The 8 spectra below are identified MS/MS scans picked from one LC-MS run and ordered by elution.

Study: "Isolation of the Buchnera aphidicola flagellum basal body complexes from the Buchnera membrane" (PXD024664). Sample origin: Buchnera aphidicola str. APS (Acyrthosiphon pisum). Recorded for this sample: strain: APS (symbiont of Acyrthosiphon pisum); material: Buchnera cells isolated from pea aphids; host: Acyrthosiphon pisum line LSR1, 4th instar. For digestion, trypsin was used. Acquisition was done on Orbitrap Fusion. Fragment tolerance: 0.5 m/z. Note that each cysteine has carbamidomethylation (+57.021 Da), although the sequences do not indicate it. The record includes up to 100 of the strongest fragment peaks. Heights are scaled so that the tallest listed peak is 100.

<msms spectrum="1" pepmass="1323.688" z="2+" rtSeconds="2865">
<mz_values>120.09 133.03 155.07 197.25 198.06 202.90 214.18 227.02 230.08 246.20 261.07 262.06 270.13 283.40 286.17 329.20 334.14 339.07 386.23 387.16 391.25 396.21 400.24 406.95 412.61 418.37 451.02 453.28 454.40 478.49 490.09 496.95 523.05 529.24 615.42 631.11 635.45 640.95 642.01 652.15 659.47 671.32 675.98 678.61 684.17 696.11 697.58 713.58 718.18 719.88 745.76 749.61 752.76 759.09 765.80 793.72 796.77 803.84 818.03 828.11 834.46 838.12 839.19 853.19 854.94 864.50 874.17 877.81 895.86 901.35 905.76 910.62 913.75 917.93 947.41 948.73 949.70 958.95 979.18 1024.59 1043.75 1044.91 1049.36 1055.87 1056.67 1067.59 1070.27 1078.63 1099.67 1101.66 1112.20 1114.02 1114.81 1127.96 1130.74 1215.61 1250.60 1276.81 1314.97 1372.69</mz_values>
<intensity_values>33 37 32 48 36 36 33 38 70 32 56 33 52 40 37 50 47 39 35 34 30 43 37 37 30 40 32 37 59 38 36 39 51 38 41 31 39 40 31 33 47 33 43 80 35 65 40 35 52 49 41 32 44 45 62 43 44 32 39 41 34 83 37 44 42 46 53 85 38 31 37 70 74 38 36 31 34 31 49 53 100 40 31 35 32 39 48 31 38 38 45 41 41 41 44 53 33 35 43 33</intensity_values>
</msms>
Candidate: AITQVGTISANADEKVGSLIAEAMEK, probability 90%
Intensity explained: 3%
Bonds covered: 2 of 25
Labelled peaks: parent-H2O++ at 1314.97; b3 at 286.17; b7 at 671.32

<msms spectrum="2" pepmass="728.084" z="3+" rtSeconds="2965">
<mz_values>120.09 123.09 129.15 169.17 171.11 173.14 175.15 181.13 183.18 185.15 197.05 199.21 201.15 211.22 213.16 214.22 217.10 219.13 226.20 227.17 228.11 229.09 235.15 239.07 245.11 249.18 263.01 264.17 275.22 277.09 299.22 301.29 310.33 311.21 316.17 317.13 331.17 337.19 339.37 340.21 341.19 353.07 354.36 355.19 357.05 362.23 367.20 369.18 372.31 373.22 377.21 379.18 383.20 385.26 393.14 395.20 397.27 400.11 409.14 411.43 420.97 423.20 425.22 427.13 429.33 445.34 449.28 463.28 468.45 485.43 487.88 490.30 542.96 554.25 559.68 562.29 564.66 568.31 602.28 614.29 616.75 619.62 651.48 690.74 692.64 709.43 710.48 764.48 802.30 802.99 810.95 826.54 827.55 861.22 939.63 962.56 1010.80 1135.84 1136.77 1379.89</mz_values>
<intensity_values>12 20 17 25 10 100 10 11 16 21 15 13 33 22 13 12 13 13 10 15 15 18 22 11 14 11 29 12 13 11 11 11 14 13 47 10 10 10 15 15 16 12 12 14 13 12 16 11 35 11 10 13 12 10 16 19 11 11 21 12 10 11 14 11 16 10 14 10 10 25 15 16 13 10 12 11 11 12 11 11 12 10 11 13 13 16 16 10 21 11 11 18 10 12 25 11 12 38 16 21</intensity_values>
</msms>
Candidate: SIDFVQIDEPVLVLELPKK, probability 99%
Intensity explained: 31%
Bonds covered: 11 of 18
Labelled peaks: a2 at 173.14; b3 at 316.17; y10 at 1135.84; y3 at 372.31; b2 at 201.15; y8 at 939.63; y4 at 485.43; y12 at 1379.89; y7 at 826.54; y1-H2O at 129.15; b2-H2O at 183.18; y10 iso1 at 1136.77; y12++ at 690.74; y2 at 275.22; immonium F at 120.09; y14++ at 810.95; b5 at 562.29; y3 iso1 at 373.22; y7 iso1 at 827.55; b4 at 463.28

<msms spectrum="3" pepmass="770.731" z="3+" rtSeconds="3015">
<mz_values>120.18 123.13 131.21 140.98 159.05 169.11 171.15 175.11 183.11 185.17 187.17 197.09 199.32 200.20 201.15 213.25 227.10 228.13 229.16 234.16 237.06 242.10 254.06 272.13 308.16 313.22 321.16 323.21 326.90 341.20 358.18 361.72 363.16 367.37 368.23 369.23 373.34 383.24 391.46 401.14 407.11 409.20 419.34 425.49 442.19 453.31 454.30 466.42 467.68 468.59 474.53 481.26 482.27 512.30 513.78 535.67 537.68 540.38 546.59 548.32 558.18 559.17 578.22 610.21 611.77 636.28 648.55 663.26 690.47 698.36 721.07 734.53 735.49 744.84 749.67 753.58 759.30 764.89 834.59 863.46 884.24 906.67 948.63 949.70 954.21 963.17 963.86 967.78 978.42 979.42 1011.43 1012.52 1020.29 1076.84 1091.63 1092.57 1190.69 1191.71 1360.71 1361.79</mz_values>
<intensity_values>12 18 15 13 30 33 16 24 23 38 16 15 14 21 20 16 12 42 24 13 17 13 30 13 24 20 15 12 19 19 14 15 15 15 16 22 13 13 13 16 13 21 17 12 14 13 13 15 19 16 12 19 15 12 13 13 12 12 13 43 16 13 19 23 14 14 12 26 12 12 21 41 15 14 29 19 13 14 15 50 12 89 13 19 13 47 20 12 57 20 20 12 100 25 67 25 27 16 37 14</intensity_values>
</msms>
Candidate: GTLNLSNLHGLVLDEADEMLR, probability 99%
Intensity explained: 41%
Bonds covered: 15 of 20
Labelled peaks: y18++ at 1020.29; y16++ at 906.67; y9 at 1091.63; y8 at 978.42; y7 at 863.46; y17++ at 963.17; y4 at 548.32; y6 at 734.53; y12 at 1360.71; b2 at 159.05; y13++ at 749.67; y10 at 1190.69; y5 at 663.26; y9 iso1 at 1092.57; y19++ at 1076.84; y1 at 175.11; b4-NH3 at 369.23; y8 iso1 at 979.42; b5-H2O at 481.26; y3 at 419.34; y10 iso1 at 1191.71; y6 iso1 at 735.49; parent-H2O+++ at 764.89; y12 iso1 at 1361.79; b3 at 272.13

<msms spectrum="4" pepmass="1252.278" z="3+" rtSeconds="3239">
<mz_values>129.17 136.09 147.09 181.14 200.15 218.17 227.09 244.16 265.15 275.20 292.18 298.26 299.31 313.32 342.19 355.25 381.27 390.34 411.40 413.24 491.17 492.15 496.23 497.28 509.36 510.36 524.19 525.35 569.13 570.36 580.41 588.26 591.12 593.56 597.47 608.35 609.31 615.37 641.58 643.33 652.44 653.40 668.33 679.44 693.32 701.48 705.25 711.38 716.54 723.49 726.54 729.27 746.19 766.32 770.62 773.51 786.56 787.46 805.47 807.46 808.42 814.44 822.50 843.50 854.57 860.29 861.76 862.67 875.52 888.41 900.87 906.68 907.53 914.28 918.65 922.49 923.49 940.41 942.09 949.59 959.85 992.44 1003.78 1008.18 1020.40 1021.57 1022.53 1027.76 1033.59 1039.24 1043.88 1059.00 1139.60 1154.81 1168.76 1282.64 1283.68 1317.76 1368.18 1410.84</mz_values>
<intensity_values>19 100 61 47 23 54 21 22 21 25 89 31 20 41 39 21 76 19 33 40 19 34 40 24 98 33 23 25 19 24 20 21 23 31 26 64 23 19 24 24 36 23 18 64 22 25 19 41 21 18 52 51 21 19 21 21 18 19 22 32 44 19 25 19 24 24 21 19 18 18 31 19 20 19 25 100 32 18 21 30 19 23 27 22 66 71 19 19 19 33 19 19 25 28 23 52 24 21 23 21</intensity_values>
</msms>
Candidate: YQPEDATTNPSLILQAVSSNTNQNFVDQAVQYAK, probability 99%
Intensity explained: 40%
Bonds covered: 16 of 33
Labelled peaks: immonium Y at 136.09; y8 at 922.49; y4 at 509.36; b2 at 292.18; y3 at 381.27; y9 at 1021.57; b9 at 1020.40; y6 at 679.44; y5 at 608.35; y1 at 147.09; y2 at 218.17; y11 at 1282.64; y4 iso1 at 510.36; y8 iso1 at 923.49; y7 at 807.46; y11 iso1 at 1283.68; a9 at 992.44; y2-H2O at 200.15; y10 at 1168.76; y5 iso1 at 609.31; b7 at 805.47; y12 at 1410.84; b12 at 1317.76; y1-H2O at 129.17; y9 iso1 at 1022.53; b8-H2O at 888.41

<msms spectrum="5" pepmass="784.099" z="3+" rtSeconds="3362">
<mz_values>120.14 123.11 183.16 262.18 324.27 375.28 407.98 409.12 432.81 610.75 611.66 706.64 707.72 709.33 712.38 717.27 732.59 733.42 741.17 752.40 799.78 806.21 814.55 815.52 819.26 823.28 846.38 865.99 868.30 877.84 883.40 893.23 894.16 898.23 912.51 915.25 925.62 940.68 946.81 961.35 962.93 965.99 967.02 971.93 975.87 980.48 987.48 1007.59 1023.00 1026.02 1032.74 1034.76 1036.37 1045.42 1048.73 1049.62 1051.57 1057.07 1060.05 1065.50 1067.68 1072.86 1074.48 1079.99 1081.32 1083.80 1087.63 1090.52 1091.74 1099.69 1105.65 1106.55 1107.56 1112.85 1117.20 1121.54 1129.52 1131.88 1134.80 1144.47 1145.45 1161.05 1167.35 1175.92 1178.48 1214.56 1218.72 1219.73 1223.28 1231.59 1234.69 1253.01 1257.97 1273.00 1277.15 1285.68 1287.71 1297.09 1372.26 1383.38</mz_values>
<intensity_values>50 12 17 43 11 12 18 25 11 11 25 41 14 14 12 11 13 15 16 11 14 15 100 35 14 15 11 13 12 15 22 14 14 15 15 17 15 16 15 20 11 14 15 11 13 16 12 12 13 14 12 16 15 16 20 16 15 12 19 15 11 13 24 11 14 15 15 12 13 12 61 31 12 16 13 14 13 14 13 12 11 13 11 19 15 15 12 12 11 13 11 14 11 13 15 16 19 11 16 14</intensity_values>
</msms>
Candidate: FNFPILPTTTIGSFPQTISIR, probability 99%
Intensity explained: 28%
Bonds covered: 8 of 20
Labelled peaks: y7 at 814.55; y10 at 1105.65; immonium F at 120.14; b2 at 262.18; y7 iso1 at 815.52; y10 iso1 at 1106.55; b3 at 409.12; y9 at 1048.73; y7++ at 407.98; y9 iso1 at 1049.62; y19++ at 1045.42; b8-H2O at 912.51; b6 at 732.59; y3 at 375.28; y11 at 1218.72; y18++ at 971.93

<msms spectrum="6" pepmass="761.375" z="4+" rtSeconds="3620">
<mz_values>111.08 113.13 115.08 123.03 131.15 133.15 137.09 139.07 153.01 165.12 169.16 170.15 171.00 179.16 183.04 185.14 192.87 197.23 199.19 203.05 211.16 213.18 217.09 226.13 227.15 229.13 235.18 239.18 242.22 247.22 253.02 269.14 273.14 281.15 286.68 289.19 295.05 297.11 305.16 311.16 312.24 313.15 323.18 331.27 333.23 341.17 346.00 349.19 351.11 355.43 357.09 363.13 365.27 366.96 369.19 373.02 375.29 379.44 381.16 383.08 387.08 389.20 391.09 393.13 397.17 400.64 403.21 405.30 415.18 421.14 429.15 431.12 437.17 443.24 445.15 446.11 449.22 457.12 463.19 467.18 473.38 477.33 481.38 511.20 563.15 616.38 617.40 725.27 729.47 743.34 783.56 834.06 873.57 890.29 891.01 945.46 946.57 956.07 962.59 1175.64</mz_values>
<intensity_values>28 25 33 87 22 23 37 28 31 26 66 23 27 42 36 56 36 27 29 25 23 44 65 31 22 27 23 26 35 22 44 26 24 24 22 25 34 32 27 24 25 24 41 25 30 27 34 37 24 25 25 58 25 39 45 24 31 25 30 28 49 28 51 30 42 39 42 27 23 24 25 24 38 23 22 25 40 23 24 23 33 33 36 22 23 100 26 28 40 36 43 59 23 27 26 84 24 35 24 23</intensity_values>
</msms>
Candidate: SALQYAASVAGLMITTECMVTDLPKEDK, probability 99%
Intensity explained: 18%
Bonds covered: 10 of 27
Labelled peaks: y5 at 616.38; y8 at 945.46; y14++ at 834.06; y3 at 391.09; y13++ at 783.56; y6 at 729.47; y16++ at 956.07; y5 iso1 at 617.40; y6++ at 365.27; b10 at 962.59; y8 iso1 at 946.57; y10 at 1175.64; b9-H2O at 873.57; b5 at 563.15; a2 at 131.15

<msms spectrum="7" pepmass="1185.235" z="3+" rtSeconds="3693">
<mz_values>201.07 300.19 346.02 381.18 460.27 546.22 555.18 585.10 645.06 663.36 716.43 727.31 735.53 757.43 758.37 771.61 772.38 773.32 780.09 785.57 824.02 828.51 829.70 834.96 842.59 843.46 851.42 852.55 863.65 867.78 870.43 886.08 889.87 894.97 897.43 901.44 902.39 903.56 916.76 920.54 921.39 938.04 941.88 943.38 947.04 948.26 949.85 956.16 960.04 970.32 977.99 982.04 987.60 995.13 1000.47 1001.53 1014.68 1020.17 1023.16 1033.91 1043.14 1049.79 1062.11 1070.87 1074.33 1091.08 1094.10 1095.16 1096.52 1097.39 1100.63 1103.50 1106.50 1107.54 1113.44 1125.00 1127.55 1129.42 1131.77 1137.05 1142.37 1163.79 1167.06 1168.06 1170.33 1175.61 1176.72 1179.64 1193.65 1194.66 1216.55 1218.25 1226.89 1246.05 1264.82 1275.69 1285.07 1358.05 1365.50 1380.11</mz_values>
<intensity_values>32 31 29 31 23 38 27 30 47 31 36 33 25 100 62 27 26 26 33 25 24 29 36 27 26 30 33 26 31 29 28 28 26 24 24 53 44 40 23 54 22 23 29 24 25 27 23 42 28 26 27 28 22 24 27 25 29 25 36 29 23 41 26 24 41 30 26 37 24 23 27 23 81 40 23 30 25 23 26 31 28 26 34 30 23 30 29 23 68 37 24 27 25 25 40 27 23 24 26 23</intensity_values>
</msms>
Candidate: AEVMDVANAVLDGSDAVMLSAETASGEYPAETVIK, probability 99%
Intensity explained: 31%
Bonds covered: 17 of 34
Labelled peaks: y7 at 757.43; y10 at 1106.50; y11 at 1193.65; y7 iso1 at 758.37; y8 at 920.54; b9 at 901.44; y10 iso1 at 1107.54; y12 at 1264.82; b5 at 546.22; y11 iso1 at 1194.66; b22++ at 1095.16; b17++ at 829.70; b7 at 716.43; b2 at 201.07; b3 at 300.19; y11-H2O at 1175.61; b18-H2O++ at 886.08; b10 at 1000.47; y23++ at 1163.79; b18++ at 894.97; b11-NH3 at 1096.52; b20++ at 995.13; y4 at 460.27; y8 iso1 at 921.39

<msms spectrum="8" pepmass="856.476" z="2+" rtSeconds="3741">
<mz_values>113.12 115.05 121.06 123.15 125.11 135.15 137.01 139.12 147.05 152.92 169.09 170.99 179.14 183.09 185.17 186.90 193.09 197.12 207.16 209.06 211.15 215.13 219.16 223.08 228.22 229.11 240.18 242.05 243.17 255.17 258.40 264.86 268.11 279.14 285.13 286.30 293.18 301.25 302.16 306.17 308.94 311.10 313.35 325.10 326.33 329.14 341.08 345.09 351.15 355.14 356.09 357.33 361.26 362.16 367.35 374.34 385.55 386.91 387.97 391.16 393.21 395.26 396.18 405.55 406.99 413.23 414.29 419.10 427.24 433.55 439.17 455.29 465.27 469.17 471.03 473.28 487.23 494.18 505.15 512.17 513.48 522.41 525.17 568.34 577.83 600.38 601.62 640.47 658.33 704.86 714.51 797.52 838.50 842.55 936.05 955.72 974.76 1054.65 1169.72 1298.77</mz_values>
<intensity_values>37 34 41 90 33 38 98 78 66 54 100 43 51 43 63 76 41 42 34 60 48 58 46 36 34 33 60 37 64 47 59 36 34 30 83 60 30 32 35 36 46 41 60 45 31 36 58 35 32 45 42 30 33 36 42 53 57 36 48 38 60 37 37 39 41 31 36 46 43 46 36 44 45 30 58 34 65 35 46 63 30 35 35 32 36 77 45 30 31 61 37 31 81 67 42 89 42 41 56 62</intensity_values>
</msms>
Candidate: EGVQEDVLEILLNLK, probability 99%
Intensity explained: 14%
Bonds covered: 9 of 14
Labelled peaks: y8 at 955.72; y5 at 600.38; y7 at 842.55; y1 at 147.05; y4 at 487.23; y11 at 1298.77; y10 at 1169.72; y3 at 374.34; y9 at 1054.65; b4 at 414.29; b6 at 658.33; y4-H2O or y8-H2O++ at 469.17